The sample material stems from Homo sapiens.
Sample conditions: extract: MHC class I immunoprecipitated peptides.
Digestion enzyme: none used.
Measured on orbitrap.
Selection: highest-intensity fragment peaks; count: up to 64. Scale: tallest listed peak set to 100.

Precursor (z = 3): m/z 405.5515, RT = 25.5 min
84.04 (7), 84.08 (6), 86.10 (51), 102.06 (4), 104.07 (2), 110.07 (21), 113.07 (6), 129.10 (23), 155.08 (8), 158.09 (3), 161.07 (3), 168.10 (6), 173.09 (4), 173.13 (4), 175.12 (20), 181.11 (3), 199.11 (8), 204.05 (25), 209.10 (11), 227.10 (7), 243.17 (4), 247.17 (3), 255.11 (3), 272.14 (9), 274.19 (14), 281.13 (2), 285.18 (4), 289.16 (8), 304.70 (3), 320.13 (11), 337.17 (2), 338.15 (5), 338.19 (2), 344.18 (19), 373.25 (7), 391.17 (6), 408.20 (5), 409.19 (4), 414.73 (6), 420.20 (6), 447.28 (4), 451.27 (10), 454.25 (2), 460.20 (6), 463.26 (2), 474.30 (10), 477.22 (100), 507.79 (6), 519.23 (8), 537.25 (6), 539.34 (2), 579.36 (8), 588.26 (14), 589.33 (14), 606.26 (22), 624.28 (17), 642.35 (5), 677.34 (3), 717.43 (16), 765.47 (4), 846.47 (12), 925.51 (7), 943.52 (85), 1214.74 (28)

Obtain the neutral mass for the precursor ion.
Neutral mass: 1213.633 Da; formula: (m/z − 1.00728) × 3.

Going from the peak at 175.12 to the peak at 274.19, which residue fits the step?
Taking the difference yields 99.07, in agreement with valine (V), residue mass 99.07.

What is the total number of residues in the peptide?
It contains 11 residues.

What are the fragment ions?
943.52 → y8
175.12 → y1
717.43 → y6
589.33 → y5
274.19 → y2
846.47 → y7
474.30 → y4
925.51 → y8-H2O
373.25 → y3
84.04 → E-H2O immonium
507.79 → y9²⁺
84.08 → K-NH3 immonium
414.73 → y7-H2O²⁺
173.09 → a2
102.06 → a1
158.09 → y1-NH3
463.26 → y8-H2O²⁺

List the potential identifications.
1. EAAPEKDTVVR | high, 99%

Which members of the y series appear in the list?
y1, y2, y3, y4, y5, y6, y7, y8 and y9.

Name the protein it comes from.
UV-stimulated scaffold protein A (UVSSA, Q2YD98), residues 432 to 442.

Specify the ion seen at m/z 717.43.
m/z 717.43 is identified as y6, representing the last 6 residues (KDTVVR), charge 1+.

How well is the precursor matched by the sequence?
The m/z should be 405.5507 in theory, so the error is +2.0 ppm.